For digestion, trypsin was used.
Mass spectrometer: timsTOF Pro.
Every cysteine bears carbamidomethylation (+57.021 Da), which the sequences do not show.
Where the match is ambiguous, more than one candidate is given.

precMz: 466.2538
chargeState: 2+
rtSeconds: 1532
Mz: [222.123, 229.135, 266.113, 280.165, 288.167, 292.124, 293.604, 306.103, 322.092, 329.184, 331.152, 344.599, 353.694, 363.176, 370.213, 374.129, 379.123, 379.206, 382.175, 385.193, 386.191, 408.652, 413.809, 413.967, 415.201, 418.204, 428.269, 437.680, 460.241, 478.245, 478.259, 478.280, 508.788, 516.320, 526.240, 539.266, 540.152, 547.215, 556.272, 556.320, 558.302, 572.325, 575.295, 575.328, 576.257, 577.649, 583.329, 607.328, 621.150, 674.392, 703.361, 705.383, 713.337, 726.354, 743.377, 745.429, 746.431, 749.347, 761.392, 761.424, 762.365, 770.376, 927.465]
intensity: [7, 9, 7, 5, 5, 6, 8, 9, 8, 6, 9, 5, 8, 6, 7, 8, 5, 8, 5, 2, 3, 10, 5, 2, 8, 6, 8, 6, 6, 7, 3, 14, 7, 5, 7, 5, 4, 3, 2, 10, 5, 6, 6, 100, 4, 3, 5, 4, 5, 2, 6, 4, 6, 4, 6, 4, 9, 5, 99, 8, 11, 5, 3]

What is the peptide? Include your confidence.
AVGEPVFGR
Assignment confidence: 98%

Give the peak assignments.
mz,ion
379.206,y3
478.280,y4
575.328,y5
288.167,y5^2+
761.392,y7
558.302,y5-17
743.377,y7-18

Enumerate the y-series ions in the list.
y3, y4, y5 and y7.

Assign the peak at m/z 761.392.
mz=761.392; ion=y7; description=the last 7 residues (GEPVFGR), charge 1+

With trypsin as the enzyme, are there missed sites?
Count: 0.

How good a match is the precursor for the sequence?
Error in ppm: +0.8 (calculated m/z 466.2534).